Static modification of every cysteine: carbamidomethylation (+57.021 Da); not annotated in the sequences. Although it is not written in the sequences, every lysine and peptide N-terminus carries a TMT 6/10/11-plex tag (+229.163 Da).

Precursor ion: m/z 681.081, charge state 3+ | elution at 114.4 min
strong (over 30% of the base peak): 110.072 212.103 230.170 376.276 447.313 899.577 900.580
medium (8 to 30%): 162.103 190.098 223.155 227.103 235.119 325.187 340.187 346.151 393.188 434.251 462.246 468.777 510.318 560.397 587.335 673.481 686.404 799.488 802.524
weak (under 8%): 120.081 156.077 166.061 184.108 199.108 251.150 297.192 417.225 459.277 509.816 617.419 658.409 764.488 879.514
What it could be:
1. TQQVIHIIDFGLAK: 99%
Modified residues: only the fixed ones; Calculated mass: 2040.2137 Da; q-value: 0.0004; Protein match: Casein kinase I isoform gamma-3 (CSNK1G3, Q9Y6M4); Taxon: Homo sapiens; Measured neutral mass: 2040.221 Da; Residues whose order the peaks leave open: T1-Q2
Ions assigned: y1 376.28, y2 447.31, y3 560.40, y4 617.42, y5 764.49, y6 879.51, b2 459.28, b3 587.34, b4 686.40, b5 799.49, b6(2+) 468.78, a4 658.41, internal IH-28 223.16, internal IH 251.15, immonium H 110.07, immonium F 120.08, tag ion 230.17

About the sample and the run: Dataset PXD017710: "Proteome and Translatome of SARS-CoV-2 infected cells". Source organism: Homo sapiens. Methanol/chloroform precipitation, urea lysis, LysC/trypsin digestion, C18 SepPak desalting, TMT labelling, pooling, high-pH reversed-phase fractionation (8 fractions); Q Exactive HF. The protease used was trypsin. Spectra from Q Exactive HF, fragmentation method HCD.